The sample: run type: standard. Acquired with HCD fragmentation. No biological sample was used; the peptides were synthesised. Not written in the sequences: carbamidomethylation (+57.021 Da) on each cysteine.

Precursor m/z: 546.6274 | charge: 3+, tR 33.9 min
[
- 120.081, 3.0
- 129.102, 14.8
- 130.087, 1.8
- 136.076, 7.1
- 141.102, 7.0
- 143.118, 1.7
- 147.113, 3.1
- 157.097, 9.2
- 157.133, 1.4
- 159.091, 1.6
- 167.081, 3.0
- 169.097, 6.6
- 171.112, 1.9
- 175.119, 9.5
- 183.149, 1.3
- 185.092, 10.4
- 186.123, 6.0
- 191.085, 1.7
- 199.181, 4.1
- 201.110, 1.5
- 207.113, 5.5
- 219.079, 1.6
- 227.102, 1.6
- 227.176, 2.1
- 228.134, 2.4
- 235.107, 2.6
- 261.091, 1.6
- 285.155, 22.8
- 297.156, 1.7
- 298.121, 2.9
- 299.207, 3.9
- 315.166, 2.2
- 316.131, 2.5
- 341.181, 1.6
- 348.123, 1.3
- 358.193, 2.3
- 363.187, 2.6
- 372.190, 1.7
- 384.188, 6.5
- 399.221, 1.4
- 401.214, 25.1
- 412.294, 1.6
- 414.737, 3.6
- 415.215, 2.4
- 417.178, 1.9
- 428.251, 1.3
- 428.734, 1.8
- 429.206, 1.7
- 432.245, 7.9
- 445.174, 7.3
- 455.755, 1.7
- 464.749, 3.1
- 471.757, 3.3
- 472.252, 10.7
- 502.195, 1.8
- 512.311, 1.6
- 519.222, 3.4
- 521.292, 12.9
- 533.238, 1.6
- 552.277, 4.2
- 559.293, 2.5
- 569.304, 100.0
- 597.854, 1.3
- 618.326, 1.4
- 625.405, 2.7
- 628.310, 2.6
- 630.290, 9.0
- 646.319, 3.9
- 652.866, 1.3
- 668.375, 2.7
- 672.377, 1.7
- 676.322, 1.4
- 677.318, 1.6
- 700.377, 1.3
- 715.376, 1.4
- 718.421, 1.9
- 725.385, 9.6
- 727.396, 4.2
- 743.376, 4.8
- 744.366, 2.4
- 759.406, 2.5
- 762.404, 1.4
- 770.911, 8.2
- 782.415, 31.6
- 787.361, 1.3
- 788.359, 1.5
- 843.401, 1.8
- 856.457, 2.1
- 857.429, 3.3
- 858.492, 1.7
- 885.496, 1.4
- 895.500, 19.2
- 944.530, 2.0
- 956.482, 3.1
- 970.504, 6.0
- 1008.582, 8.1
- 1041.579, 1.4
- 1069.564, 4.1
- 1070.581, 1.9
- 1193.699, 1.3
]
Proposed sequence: PSMEGKILGGVPAPER
Est. probability: 99%
Molecular formula: C71H120N20O22S; Theoretical neutral mass: 1636.8607 Da; Precursor mass error: -0.2 ppm
Peak annotations:
175.119 → y1
401.214 → y3
201.110 → y3^2
472.252 → y4
569.304 → y5
285.155 → y5^2
668.375 → y6
782.415 → y8
895.500 → y9
1008.582 → y10
1193.699 → y12
727.396 → y14^2
770.911 → y15^2
185.092 → b2
316.131 → b3
445.174 → b4
502.195 → b5
630.290 → b6
743.376 → b7
372.190 → b7^2
856.457 → b8
428.734 → b8^2
970.504 → b10
1069.564 → b11
384.188 → y3-NH3
552.277 → y5-NH3
652.866 → y13-H2O^2
762.404 → y15-NH3^2
167.081 → b2-H2O
298.121 → b3-H2O
363.187 → b7-H2O^2
157.097 → a2
417.178 → a4
715.376 → a7
1041.579 → a11
141.102 → internal PA-CO
143.118 → internal LG-CO
169.097 → internal PA
171.112 → internal LG
186.123 → internal GK
191.085 → internal SM-CO
199.181 → internal IL-CO
219.079 → internal SM
227.102 → internal PE
227.176 → internal IL
228.134 → internal LGG
261.091 → internal ME
297.156 → internal EGK-H2O
299.207 → internal GKI
315.166 → internal EGK
348.123 → internal SME
412.294 → internal GKIL
428.251 → internal EGKI